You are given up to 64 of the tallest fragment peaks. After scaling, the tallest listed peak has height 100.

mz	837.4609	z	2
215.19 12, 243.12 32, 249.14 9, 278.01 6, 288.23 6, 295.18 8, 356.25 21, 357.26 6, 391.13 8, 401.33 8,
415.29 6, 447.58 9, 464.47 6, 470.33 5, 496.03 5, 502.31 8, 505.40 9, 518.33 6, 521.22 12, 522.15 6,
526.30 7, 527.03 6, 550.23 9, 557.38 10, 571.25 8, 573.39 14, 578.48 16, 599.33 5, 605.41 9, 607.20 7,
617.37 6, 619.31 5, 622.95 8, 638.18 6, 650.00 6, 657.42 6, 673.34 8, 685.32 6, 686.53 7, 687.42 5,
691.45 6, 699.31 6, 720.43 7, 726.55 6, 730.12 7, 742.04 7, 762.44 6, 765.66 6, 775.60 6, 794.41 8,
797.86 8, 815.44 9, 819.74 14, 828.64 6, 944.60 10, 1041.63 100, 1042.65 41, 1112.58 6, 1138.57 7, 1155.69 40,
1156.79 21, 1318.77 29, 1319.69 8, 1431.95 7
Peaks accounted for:
y2+ +IR	288.23
y3+ +I	401.33
y5+ +AT	573.39
y6+ +L	686.53
y7+ +E	815.44
y8+ +E	944.60
y9+ +P	1041.63
y9++	521.22
y10+ +N	1155.69
y10++	578.48
y11+ +Y	1318.77
y12+ +L	1431.95
b2+ +LE	243.12
b3+ +L	356.25
y10-NH3+	1138.57
a2+	215.19
a5+	605.41
p-H2O++	828.64
b3+ 13C	357.26
y9+ 13C	1042.65
y10+ 13C	1156.79
y11+ 13C	1319.69
Ranked matches: {"LELYNPEELATIIR": "99%"}
Modified residues: none
Precursor error: +2.2 ppm
Intensity explained: 59%
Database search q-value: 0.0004

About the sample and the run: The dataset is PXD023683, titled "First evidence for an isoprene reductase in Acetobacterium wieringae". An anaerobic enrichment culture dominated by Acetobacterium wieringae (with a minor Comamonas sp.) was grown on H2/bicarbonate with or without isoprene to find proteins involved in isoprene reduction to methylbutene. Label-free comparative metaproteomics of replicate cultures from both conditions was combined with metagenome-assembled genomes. Sample conditions: organism: enrichment culture (Acetobacterium wieringae and Comamonas sp.); material: cells; medium: H2/bicarbonate minimal medium; treatment: no isoprene; time: 10 days. The digest was prepared with trypsin. MS instrument: Orbitrap Fusion Lumos | fragmentation: HCD. Fragment m/z values are accurate only to about 0.5.